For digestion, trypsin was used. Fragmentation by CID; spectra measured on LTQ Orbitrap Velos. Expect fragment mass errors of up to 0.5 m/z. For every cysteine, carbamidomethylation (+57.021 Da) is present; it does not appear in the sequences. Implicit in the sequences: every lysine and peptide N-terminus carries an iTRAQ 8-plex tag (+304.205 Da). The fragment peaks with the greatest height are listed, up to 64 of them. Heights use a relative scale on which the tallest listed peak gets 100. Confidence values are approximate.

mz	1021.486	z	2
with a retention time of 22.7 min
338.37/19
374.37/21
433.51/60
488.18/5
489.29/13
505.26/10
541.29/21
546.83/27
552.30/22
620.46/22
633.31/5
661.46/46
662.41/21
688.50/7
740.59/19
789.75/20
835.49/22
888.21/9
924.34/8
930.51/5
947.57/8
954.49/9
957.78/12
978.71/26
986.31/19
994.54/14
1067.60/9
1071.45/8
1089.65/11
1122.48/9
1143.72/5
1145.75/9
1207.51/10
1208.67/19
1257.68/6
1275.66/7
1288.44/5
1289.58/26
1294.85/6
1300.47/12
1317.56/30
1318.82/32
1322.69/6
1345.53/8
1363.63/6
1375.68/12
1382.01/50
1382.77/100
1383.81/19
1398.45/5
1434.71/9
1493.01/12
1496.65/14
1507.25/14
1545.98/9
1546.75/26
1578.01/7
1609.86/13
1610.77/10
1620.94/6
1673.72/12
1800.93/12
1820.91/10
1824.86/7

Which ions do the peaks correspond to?
433.51 [b(1)], 546.83 [y(10)-H2O(2+)], 552.30 [y(4)], 633.31 [a(3)], 661.46 [b(3)], 662.41 [b(3)+i], 835.49 [b(5)], 954.49 [y(8)], 994.54 [y(9)-NH3], 1145.75 [b(9)], 1207.51 [y(11)], 1257.68 [b(10)-NH3], 1363.63 [y(13)-H2O], 1375.68 [b(11)], 1496.65 [y(14)], 1609.86 [y(15)], 1610.77 [y(15)+i]

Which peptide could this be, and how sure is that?
QIDSSPVGGETDEM[+15.9949]TR
Assignment confidence: confident
Other candidates: none in contention

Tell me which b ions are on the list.
b1, b3, b5, b9 and b11.

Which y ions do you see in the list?
y4, y8, y11, y14 and y15.

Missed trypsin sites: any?
Zero.